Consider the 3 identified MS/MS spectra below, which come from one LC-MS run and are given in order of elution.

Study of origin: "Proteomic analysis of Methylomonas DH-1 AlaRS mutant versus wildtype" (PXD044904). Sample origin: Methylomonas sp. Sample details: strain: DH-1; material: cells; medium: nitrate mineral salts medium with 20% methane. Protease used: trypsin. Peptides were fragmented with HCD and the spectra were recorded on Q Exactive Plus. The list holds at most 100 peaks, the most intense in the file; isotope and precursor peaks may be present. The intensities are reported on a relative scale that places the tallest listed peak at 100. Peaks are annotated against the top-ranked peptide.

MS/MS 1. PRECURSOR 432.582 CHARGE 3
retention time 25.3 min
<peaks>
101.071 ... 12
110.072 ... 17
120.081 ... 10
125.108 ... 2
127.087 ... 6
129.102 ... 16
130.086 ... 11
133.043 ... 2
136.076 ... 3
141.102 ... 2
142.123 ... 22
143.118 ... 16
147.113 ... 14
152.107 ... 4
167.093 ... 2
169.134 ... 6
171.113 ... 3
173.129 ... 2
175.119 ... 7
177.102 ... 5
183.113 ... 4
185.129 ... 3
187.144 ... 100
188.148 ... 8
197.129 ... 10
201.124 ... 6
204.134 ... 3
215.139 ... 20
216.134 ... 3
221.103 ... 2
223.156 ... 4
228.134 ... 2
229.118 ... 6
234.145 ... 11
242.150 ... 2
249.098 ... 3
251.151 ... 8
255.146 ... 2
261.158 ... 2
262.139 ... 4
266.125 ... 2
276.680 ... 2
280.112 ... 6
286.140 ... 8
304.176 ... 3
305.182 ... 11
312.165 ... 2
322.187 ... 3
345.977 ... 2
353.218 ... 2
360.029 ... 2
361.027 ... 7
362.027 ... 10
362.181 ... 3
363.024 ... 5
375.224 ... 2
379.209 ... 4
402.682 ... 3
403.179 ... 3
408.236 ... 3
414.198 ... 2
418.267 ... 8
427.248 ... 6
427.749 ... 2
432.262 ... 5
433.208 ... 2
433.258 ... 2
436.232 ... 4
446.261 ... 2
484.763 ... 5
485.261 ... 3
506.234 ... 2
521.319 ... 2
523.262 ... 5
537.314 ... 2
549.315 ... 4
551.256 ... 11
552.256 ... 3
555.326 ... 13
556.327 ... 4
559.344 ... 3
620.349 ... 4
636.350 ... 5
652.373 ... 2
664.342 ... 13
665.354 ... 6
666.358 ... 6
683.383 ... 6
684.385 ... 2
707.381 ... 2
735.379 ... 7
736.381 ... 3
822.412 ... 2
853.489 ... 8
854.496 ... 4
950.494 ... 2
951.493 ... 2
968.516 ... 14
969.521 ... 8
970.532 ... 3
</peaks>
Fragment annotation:
  187.144 a2+
  215.139 b2+
  110.072 Imm-H
  143.118 GL-CO internal
  129.102 y1-H2O+
  968.516 y9+
  147.113 y1+
  555.326 y5+
  101.071 Imm-Q
  234.145 y2+
  130.086 y1-NH3+
  305.182 y3+
  197.129 b2-H2O+
  853.489 y8+
  251.151 HL internal
  188.148 a2+ 13C
  969.521 y9+ 13C
  418.267 y4+
  286.140 IDG internal
  229.118 ID internal
  201.124 y4-NH3++
  683.383 y6+
  427.248 y8++
  484.763 y9++
  223.156 HL-CO internal
  556.327 y5+ 13C
  379.209 LQH internal
  436.232 GLQH internal
  854.496 y8+ 13C
  216.134 y2-H2O+
  322.187 HLA internal
  485.261 y9++ 13C
  185.129 LA internal
  171.113 GL internal
  970.532 y9+ 13C2
  684.385 y6+ 13C
  266.125 QH internal
  427.749 y8++ 13C
  537.314 y5-H2O+
  242.150 LQ internal
  414.198 DGLQ internal
Peptide candidates:
1. ITIDGLQHLASK - 0.99
Backbone bonds with an ion: 9 of 11

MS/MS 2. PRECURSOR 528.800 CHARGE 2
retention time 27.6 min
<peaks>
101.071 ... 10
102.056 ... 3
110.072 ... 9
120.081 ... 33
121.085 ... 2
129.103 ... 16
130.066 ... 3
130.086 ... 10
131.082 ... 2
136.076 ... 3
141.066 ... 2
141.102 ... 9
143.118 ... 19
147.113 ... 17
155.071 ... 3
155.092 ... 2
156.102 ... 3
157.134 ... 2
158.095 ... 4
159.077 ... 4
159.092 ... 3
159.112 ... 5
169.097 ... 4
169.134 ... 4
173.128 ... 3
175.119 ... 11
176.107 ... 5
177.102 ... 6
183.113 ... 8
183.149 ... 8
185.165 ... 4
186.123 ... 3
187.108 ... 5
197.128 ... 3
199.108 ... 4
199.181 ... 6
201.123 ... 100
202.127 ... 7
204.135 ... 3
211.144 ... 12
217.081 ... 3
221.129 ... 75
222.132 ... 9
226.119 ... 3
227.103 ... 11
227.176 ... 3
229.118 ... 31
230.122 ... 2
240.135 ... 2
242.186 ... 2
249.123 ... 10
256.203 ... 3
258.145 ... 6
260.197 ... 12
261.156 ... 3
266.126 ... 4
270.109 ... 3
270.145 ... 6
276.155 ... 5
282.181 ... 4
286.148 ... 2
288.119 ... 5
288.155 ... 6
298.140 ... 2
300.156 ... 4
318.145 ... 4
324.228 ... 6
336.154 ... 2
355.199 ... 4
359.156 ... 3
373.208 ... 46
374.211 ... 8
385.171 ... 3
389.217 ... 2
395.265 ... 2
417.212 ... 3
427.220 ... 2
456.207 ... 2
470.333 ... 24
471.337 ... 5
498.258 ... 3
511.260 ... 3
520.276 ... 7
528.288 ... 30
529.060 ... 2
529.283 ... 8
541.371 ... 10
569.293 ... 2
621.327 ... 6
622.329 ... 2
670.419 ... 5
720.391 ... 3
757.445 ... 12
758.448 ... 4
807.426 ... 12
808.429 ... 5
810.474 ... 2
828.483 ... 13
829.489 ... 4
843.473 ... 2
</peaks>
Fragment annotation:
  201.123 a2+
  229.118 b2+
  470.333 y4+
  147.113 y1+
  129.103 y1-H2O+
  828.483 y8+
  757.445 y7+
  260.197 y2+
  541.371 y5+
  130.086 y1-NH3+
  202.127 a2+ 13C
  324.228 PII internal
  288.119 ASE internal
  670.419 y6+
  471.337 y4+ 13C
  282.181 API internal
  829.489 y8+ 13C
  758.448 y7+ 13C
  300.156 b3+
  385.171 SEAP internal
  270.109 ASE-H2O internal
  359.156 ASEA internal
  102.056 Imm-E
  395.265 APII internal
  242.186 y2-H2O+
  298.140 EAP internal
  810.474 y8-H2O+
  230.122 b2+ 13C
Peptide candidates:
1. DLASEAPIIK - 0.99
Backbone bonds with an ion: 7 of 9
Likely co-fragmented peptide: TFSVTFPEK (2+), giving b2+ 249.123, y2+ 276.155, b3+ 336.154, y3+ 373.208, y4+ 520.276, y5+ 621.327, y6+ 720.391, y7+ 807.426

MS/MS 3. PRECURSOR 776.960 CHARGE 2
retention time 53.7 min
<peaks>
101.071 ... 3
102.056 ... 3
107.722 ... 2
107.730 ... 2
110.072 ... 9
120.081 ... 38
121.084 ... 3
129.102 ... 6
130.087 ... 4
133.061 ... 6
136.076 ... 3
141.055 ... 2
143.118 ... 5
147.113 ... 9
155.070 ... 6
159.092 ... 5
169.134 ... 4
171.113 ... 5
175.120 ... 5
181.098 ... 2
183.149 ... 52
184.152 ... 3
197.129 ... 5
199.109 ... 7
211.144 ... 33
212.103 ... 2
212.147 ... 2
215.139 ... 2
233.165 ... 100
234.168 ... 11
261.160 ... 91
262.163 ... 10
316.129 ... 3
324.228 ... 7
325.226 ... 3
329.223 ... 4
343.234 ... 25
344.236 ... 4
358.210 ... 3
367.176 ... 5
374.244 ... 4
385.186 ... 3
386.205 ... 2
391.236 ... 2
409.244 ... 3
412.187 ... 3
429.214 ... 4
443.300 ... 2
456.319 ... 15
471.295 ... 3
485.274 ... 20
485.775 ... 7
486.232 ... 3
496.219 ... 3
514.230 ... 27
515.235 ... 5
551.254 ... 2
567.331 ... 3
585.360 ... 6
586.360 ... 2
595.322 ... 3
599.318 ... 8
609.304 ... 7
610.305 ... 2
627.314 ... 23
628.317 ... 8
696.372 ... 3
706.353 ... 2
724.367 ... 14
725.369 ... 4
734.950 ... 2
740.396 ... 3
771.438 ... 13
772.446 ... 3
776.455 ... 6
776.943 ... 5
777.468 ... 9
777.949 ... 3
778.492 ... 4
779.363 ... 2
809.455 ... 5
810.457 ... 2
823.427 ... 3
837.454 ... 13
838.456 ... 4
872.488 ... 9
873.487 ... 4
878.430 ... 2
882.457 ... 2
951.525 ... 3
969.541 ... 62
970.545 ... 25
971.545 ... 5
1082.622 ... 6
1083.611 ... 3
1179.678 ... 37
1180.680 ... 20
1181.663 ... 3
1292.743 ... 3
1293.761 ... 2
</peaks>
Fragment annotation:
  233.165 a2+
  261.160 b2+
  969.541 y8+
  183.149 LP-CO internal
  120.081 Imm-F
  1179.678 y10+
  211.144 LP internal
  514.230 PTWE internal
  343.234 y3+
  970.545 y8+ 13C
  627.314 PTWEL internal
  485.274 y8++
  1180.680 y10+ 13C
  456.319 y4+
  724.367 PLPTWE internal
  771.438 y6+
  234.168 a2+ 13C
  262.163 b2+ 13C
  147.113 y1+
  872.488 y7+
  628.317 PTWEL internal 13C
  485.775 y8++ 13C
  199.109 PT internal
  324.228 LPL internal
  129.102 y1-H2O+
  585.360 y5+
  1082.622 y9+
  171.113 PT-CO internal
  971.545 y8+ 13C2
  197.129 PV internal
  367.176 PTW-H2O internal
  515.235 PTWE internal 13C
  159.092 Imm-W
  429.214 WEL internal
  873.487 y7+ 13C
  374.244 b3+
  344.236 y3+ 13C
  725.369 PLPTWE internal 13C
  169.134 PV-CO internal
  130.087 y1-NH3+
  772.446 y6+ 13C
  471.295 b4+
  316.129 WE internal
  951.525 y8-H2O+
  184.152 LP-CO internal 13C
  358.210 FLP internal
  385.186 PTW internal
  409.244 PLPT internal
  325.226 y3-H2O+
  121.084 Imm-F 13C
  102.056 Imm-E
  595.322 PLPTW internal
  212.147 LP internal 13C
  181.098 PT-H2O internal
  443.300 a4+
  586.360 y5+ 13C
Peptide candidates:
1. LFLPLPTWELPVK - 0.99
Backbone bonds with an ion: 10 of 12